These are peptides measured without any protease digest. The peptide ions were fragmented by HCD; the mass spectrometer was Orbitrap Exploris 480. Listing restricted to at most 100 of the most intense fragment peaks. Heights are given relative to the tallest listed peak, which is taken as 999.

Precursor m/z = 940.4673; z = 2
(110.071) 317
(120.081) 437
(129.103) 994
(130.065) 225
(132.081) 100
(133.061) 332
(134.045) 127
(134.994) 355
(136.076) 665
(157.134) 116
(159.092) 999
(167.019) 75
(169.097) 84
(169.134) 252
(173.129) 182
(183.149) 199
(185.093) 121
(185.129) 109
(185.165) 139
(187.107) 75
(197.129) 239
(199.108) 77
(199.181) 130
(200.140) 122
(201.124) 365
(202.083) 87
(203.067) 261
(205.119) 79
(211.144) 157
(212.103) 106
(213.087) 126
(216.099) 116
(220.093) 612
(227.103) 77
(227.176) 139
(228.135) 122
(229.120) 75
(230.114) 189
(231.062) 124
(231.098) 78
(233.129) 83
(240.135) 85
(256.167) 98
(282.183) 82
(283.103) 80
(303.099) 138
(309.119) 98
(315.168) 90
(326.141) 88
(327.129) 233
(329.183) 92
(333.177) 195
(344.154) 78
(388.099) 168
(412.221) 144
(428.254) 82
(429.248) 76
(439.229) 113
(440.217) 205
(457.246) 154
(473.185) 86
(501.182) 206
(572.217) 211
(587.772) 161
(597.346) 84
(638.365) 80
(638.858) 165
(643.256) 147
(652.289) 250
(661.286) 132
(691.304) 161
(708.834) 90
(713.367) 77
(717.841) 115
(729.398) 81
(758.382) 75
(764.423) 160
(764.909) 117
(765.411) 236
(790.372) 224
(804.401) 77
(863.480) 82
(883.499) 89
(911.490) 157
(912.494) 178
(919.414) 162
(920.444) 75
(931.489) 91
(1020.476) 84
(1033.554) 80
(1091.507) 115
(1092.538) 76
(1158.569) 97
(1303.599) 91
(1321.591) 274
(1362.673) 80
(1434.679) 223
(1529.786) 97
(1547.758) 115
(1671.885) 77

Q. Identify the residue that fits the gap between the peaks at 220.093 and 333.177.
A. For a gap of 113.084, the match is leucine or isoleucine (L/I), with residue mass 113.084.

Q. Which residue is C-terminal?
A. Asparagine, i.e. N.

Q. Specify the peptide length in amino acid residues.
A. Its length is 17 residues.

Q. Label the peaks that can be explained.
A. y(1) +N = 133.061, y(2) +S = 220.093, y(3) +L = 333.177, b(6) = 691.304, b(7) +V = 790.372, b(8) +E = 919.414, b(10) +TA = 1091.507, b(12) +TE = 1321.591, b(13) +L = 1434.679, b(13)++ = 717.841, b(14) +L = 1547.758, y(2)-H2O = 202.083, y(2)-NH3 = 203.067, y(3)-H2O = 315.168, y(4)-H2O = 428.254, b(11)-H2O++ = 587.772, b(12)-H2O++ = 652.289, b(13)-H2O++ = 708.834, imm. W = 159.092

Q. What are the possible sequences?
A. SSKSWDVETATELLLSN - secure, 99%

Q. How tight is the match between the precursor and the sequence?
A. From the calculated m/z, 940.4678, an error of -0.6 ppm follows.

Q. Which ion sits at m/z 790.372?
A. The signal at m/z 790.372 is annotated b(7): the first 7 residues (SSKSWDV), charge 1+.